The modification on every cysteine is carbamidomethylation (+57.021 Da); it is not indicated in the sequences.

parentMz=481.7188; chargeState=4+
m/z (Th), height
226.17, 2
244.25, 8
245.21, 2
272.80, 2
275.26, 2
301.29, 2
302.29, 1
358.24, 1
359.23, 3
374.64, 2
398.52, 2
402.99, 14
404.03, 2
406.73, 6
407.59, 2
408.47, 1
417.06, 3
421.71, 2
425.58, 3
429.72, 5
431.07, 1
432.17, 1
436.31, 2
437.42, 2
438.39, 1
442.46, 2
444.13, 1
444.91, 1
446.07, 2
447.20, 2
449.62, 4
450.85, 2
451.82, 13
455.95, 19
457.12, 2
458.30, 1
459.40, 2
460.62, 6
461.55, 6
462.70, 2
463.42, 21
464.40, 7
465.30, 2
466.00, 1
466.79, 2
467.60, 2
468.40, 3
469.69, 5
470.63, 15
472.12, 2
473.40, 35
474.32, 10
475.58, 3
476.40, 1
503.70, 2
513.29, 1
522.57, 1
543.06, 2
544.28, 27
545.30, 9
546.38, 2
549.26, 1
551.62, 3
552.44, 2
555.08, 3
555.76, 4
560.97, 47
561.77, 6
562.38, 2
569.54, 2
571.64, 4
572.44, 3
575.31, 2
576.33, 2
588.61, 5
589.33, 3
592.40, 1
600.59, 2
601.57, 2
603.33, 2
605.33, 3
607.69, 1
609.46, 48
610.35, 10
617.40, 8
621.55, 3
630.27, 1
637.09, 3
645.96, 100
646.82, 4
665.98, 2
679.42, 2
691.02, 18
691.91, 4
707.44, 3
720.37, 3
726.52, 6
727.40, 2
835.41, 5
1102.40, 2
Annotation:
244.25  y2 +PK
359.23  y3 +D
473.40  y4 +N
544.28  y5 +A
707.44  y6 +Y
402.99  y7^2+ +P
560.97  b10^2+
609.46  b11^2+ +P
691.02  b12^2+ +Y
726.52  b13^2+ +A
474.32  y4 isotope
545.30  y5 isotope
Match: SKDEQKDSSDPYANDPK
Probability: 0.99
Close rivals: none found
Modified residues: none; Calculated monoisotopic mass: 1922.8494 Da; Bond coverage: 6 of 16; Neutral mass: 1922.846 Da

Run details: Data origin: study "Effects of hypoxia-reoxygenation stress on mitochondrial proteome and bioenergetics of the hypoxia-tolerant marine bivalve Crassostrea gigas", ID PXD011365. The sample was prepared from Magallana gigas. Sample details: material: gill mitochondria; extract: phosphoprotein-enriched mitochondrial proteins. Protein digestion was performed with trypsin. Low-resolution MS/MS; allow 0.5 m/z on fragment masses.